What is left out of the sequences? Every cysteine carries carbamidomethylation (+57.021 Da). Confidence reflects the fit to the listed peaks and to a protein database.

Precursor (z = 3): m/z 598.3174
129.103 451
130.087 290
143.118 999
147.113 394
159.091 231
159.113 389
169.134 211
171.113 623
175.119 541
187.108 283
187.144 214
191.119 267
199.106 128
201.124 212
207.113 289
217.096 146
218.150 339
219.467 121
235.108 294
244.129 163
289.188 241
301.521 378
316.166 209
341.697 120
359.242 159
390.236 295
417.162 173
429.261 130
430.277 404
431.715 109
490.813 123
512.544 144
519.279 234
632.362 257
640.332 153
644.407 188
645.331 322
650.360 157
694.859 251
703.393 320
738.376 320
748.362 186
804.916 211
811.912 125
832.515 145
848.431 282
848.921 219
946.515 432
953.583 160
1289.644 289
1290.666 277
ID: VAFSVDDIDKALETAAK
Est. probability: 0.99
Other possibilities: none
Mods: none
Elemental formula: C79H129N19O28
Calculated monoisotopic mass: 1791.9254 Da
Explained intensity: 57%
Backbone bonds with an ion: 12 of 16
Measured neutral mass: 1791.930 Da
Order taken from the database: V1-A2, D6-I8, D9-K10
Matched peaks:
y1-H2O	129.10
y1-NH3	130.09
a2	143.12
y1	147.11
b2	171.11
y4-NH3++	187.11
y2-NH3	201.12
internal FS-CO	207.11
internal FS-H2O	217.10
y2	218.15
internal FS	235.11
internal DK	244.13
y3	289.19
y4	390.24
internal SVDD	417.16
y5	519.28
y6	632.36
y12++	645.33
y13++	694.86
y7	703.39
y14++	738.38
y15++	811.91
y9	946.52
y12	1289.64

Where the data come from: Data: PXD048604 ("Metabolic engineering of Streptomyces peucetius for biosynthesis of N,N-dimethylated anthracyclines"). The analysed material came from Streptomyces peucetius subsp. caesius. Protease: trypsin. The instrument in this experiment was Q Exactive HF; ions were fragmented by HCD.